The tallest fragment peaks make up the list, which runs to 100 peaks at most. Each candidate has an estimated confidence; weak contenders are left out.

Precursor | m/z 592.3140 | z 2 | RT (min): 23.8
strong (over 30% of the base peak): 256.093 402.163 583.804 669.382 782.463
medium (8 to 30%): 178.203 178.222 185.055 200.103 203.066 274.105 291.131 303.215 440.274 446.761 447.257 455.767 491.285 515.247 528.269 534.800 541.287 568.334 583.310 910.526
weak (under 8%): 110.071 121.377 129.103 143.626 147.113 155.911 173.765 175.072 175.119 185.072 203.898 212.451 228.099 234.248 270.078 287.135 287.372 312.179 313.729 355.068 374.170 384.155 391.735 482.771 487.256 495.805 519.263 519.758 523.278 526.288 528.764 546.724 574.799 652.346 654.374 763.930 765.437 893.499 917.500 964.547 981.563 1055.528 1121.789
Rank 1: DSAQITQHRK, near certain, 99%
Modifications: none; Molecular formula: C48H82N18O17; Intensity explained: 75%; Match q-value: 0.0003; Peptide ends: one end was not made by the enzyme
What each peak is:
- 110.07: imm(H)
- 129.10: y1-H2O
- 147.11: y1
- 175.07: a2
- 185.06: b2-H2O
- 200.10: int. AQ
- 203.07: b2
- 256.09: b3-H2O
- 274.11: b3
- 287.14: int. SAQ
- 303.22: y2
- 374.17: a4
- 384.16: b4-H2O
- 391.74: y6(2+)
- 402.16: b4
- 440.27: y3
- 446.76: y7-H2O(2+)
- 447.26: y7-NH3(2+)
- 455.77: y7(2+)
- 482.77: y8-NH3(2+)
- 487.26: a5
- 491.29: y8(2+)
- 515.25: b5
- 519.26: b9(2+)
- 523.28: int. TQHR
- 526.29: y9-NH3(2+)
- 534.80: y9(2+)
- 568.33: y4
- 583.31: p-H2O(2+)
- 583.80: p-NH3(2+)
- 669.38: y5
- 765.44: y6-NH3
- 782.46: y6
- 893.50: y7-NH3
- 910.53: y7
- 981.56: y8

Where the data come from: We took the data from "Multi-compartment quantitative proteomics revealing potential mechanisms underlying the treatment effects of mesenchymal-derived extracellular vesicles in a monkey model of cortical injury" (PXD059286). organism=Macaca mulatta. The peptides come from proteins digested with trypsin. The peptide ions were fragmented by HCD; the mass spectrometer was Orbitrap Fusion Lumos.